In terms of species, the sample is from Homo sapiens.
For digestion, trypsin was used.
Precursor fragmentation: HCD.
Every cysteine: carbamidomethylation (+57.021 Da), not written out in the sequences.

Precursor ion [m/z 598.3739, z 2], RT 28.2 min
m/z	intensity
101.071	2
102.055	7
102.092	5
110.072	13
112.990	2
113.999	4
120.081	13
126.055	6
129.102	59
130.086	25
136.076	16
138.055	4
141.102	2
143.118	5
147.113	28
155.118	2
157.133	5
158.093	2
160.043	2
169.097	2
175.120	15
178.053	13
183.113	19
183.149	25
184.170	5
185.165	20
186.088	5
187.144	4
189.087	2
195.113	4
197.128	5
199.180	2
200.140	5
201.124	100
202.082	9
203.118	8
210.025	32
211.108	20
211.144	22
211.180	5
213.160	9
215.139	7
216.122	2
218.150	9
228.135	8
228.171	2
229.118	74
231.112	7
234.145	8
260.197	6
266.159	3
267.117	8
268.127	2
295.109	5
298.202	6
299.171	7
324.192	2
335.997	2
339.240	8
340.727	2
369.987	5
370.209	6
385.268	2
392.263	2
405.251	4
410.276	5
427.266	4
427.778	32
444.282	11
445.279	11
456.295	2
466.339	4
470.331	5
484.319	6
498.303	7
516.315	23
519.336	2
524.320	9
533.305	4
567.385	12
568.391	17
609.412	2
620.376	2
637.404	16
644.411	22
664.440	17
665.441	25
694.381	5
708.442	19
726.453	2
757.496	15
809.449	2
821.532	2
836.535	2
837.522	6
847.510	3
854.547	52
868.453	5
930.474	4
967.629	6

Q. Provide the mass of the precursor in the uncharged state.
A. Mass (neutral) 1194.733 Da, computed as (m/z − 1.00728) × 2.

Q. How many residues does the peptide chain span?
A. Peptide length = 11 residues.

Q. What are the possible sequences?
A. EVLPLKANLAK (high)

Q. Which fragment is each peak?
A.
147.113,y1
218.150,y2
445.279,y4
516.315,y5
644.411,y6
757.496,y7
854.547,y8
427.778,y8^2
967.629,y9
484.319,y9^2
229.118,b2
129.102,y1-18
130.086,y1-17
200.140,y2-18
427.266,y4-18
837.522,y8-17
211.108,b2-18
324.192,b3-18
847.510,b8-18
102.055,a1
201.124,a2
158.093,int(AN-28)
183.149,int(LP-28)
185.165,int(VL-28)
186.088,int(AN)
211.144,int(LP)
213.160,int(VL)
228.135,int(NL)
299.171,int(ANL)
339.240,int(PLK)
370.209,int(ANLA)
410.276,int(PLKA)
524.320,int(PLKAN)
637.404,int(PLKANL)

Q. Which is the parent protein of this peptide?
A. Dynein axonemal heavy chain 8 (DNAH8, Q96JB1), residues 3286 to 3296.

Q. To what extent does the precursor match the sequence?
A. The calculated m/z is 598.3741, so the error is -0.3 ppm.

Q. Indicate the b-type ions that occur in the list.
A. b2.